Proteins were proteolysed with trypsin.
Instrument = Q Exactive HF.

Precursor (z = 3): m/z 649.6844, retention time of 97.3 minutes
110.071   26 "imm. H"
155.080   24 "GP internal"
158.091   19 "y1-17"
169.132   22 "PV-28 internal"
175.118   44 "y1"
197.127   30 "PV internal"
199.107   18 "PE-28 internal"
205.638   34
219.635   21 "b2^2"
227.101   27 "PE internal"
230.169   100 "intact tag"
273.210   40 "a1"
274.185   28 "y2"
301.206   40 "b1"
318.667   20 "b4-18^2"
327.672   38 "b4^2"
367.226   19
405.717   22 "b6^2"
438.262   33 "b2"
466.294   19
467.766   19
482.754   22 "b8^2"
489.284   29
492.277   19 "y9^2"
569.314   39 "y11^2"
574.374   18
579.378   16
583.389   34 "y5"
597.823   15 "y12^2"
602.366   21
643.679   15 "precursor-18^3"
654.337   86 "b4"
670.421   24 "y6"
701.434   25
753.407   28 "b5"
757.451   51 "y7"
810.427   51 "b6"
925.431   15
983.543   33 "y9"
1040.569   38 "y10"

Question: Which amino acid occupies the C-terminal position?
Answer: The residue is arginine (R).

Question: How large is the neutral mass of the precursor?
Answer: The calculation (m/z − 1.00728) × 3 returns 1946.031 Da.

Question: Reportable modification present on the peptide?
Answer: Yes, record a TMT 6/10/11-plex tag on the N-terminus.

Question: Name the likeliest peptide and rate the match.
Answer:
1) [TMT6plex]-AHTDVGPGPESSPVLVR: high, 99%

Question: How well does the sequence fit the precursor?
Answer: The m/z should be 649.6881 in theory, so the error is -5.7 ppm.

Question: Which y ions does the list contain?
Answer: y1, y2, y5, y6, y7, y9, y10, y11 and y12.